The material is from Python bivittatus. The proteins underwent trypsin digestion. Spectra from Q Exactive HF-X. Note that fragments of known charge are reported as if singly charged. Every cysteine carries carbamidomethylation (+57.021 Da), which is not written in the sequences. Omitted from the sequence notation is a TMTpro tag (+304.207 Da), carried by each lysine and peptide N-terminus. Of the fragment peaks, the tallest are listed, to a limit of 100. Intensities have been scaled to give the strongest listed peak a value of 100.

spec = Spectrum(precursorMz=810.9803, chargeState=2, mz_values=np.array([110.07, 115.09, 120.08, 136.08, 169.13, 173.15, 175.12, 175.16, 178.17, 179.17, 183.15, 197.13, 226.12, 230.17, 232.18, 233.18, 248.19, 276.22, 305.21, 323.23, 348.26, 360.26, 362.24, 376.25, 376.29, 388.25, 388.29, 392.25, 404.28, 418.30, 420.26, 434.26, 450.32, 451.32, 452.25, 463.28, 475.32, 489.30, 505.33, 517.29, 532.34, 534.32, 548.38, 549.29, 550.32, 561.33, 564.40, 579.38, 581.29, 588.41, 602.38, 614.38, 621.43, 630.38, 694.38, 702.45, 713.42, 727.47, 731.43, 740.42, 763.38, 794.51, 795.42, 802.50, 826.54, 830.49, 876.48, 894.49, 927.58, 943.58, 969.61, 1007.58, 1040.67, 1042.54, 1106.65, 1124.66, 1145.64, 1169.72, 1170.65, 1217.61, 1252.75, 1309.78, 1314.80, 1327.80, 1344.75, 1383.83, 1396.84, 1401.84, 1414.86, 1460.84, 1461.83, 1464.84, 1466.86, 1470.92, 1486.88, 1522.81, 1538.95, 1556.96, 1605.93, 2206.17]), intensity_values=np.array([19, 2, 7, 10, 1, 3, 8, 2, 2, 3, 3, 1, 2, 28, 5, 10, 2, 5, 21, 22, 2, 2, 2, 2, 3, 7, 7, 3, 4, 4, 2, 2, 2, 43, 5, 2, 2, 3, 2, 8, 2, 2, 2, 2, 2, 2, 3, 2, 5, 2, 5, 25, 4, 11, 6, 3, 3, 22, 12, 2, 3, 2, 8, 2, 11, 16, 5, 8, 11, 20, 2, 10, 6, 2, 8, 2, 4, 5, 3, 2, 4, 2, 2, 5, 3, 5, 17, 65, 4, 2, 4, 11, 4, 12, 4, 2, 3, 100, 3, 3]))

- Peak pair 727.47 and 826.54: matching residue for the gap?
  The residue matching the gap of 99.07 is valine (V), residue mass 99.07.

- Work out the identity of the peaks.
  451.32: y1 | 614.38: y2 | 727.47: y3 | 305.21: intact tag | 943.58: b6-64 | 830.49: b5-64 | 731.43: b4-64 | 630.38: b3-64 | 927.58: y5 | 826.54: y4 | 136.08: Imm-Y | 1007.58: b6 | 894.49: b5 | 795.42: b4 | 517.29: b2-64 | 1106.65: b7-64 | 694.38: b3 | 1040.67: y6 | 581.29: b2 | 1169.72: y7 | 452.25: b1 | 876.48: b5-18 | 1170.65: b7

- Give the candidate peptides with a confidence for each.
  M[Oxidation]ELTVLYK, probability 99%

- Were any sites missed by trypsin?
  Missed cleavages: none.

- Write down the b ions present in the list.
  b1, b2, b3, b4, b5, b6 and b7.